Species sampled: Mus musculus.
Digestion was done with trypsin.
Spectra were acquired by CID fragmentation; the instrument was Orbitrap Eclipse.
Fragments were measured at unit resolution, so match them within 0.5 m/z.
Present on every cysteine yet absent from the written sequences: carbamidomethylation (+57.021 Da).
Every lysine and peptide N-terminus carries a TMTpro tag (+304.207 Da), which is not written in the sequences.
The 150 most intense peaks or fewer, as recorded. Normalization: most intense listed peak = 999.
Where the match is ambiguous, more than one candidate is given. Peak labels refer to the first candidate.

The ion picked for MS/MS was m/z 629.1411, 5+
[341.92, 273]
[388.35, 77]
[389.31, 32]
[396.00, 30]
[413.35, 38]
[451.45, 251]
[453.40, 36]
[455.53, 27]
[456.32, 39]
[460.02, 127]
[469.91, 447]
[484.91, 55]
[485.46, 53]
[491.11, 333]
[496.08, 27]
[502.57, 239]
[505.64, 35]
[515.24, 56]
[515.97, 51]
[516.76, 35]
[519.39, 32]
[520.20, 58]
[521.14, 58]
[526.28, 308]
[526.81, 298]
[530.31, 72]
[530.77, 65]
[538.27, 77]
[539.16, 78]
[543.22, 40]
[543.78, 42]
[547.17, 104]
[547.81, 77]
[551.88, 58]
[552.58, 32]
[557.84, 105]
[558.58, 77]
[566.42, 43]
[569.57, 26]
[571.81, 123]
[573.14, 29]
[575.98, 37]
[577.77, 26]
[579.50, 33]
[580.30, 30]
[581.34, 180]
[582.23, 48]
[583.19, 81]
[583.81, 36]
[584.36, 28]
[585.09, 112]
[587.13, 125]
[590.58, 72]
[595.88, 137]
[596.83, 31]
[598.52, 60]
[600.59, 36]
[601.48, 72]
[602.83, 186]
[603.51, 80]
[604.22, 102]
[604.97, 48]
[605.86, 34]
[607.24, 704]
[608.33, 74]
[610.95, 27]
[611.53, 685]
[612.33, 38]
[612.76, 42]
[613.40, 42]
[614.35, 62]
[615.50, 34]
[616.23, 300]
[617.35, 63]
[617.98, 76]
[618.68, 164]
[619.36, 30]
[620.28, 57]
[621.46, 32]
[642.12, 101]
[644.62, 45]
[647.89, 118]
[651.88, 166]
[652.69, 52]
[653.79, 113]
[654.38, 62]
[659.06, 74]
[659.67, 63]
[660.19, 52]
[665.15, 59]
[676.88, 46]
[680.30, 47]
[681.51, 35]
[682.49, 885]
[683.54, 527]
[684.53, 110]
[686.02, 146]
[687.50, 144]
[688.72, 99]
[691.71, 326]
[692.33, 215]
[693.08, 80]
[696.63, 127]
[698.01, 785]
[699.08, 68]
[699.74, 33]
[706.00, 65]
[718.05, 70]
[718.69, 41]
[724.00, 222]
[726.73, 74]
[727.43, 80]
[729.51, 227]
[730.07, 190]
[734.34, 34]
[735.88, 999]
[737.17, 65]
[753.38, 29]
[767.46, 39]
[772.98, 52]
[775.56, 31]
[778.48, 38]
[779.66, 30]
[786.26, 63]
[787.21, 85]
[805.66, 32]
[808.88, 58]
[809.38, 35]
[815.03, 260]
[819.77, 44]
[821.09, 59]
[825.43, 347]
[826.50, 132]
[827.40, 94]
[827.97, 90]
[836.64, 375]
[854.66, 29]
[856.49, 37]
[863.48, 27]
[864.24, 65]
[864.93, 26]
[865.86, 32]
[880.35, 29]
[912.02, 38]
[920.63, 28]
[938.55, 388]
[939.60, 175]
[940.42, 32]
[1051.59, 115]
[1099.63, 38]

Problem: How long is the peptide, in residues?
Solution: 23 amino acid residues.

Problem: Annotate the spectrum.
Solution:
y_6: 682.49
y_6^2: 341.92
y_10^2: 687.50
y_11^3: 491.11
y_17^3: 698.01
b_2: 581.34
b_4: 825.43
b_5: 938.55
b_6: 1051.59
y_11^2 or y_18^3: 735.88
y_13^2 or b_12^2: 836.64
b_2 M+1: 582.23
b_4 M+1: 826.50
b_5 M+1: 939.60

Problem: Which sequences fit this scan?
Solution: FEEDIINSMSNSPATSKPPVTLR - 99%